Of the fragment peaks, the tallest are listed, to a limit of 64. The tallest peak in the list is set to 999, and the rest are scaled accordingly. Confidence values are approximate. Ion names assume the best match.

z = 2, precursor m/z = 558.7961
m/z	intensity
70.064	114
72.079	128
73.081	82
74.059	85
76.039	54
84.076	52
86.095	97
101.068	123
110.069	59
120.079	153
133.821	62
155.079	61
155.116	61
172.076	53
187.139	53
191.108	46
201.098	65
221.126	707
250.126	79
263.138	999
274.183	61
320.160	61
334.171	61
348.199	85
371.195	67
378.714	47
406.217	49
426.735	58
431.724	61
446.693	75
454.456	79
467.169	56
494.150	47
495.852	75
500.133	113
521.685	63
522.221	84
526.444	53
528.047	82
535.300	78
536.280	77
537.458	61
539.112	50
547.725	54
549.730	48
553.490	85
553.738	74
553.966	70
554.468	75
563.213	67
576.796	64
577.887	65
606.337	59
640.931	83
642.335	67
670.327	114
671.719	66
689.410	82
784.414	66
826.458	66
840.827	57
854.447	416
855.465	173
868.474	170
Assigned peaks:
263.138,y2 +PF
334.171,y3 +A
868.474,y8
320.160,b3 +TFA
670.327,b6 +VNH
854.447,b8 +LA
221.126,a2
642.335,a6
826.458,a8
70.064,immonium P
72.079,immonium V
74.059,immonium T
86.095,immonium L/I
110.069,immonium H
120.079,immonium F
Possible peptides:
1) TFAVNHLAPF (95%)
PTMs: none | Precursor error: +1.1 ppm | Cleavage: one end was not made by the enzyme | Order taken from the database: T1-F2, V4-H6, P9-F10

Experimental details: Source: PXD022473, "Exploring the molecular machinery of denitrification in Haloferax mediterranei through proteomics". Organism: Haloferax mediterranei ATCC 33500. Experimental condition: strain: R-4 (ATCC 33500); material: membrane fraction (detergent micelles); genotype: wild type; treatment: anaerobic with 50 mM nitrate (denitrifying); time: 6 days anaerobic incubation; medium: 20% salt water with 0.5% yeast extract; extract: Triton X-100 solubilised membrane proteins; method: reversed-phase peptide LC, positive ESI QTOF, Auto MS/MS. For digestion, trypsin was used. These are CID spectra.